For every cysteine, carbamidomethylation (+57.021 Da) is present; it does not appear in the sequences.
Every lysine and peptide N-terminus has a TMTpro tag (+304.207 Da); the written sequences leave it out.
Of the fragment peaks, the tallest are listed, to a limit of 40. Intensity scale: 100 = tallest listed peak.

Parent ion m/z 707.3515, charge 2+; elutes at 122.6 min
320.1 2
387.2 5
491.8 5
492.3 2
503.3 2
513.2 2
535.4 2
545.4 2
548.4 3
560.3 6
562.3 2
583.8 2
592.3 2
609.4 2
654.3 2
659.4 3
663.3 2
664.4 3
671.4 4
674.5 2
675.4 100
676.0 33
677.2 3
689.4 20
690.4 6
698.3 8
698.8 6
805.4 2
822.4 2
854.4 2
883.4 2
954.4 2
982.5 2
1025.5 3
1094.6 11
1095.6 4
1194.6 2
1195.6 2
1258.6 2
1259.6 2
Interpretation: QENEM[+15.9949]LSSR
Probability correct: 90%
Modifications: oxidation on M5 | Calculated monoisotopic mass: 1412.6890 Da | Mass error: -0.4 ppm | Share of listed intensity explained: 18% | Bonds covered: 2 of 8 | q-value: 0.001 | Protein match: Isoform 2 of Cytoskeleton-associated protein 2 (CKAP2, Q8WWK9-4) | Location: 45-53 | Order not shown by the fragments: Q1-N3, M5-R9
Peak annotations:
b3 676.0
parent-H2O^2 698.3
b3-NH3 659.4
b4 805.4
b2-NH3 545.4

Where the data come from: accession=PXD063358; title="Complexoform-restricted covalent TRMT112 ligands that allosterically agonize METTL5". This sample is of Homo sapiens origin. Recorded for this sample: strain: Ramos; material: cells; extract: streptavidin enrichment of probe-labelled proteins (protein-directed ABPP); method: TMT multiplex, MS3, Orbitrap; multiplexed conditions: DMSO or competitors FWG-1A, FWG-1B, FWG-2A, FWG-2B (50 µM, 3 h) followed by alkyne probes FWG-3A, FWG-3B, FWG-4A, FWG-4B (10 µM, 1 h); fraction: 02. Proteolysis was carried out with trypsin. Ions fragmented via CID. Fragment tolerance: 0.5 m/z.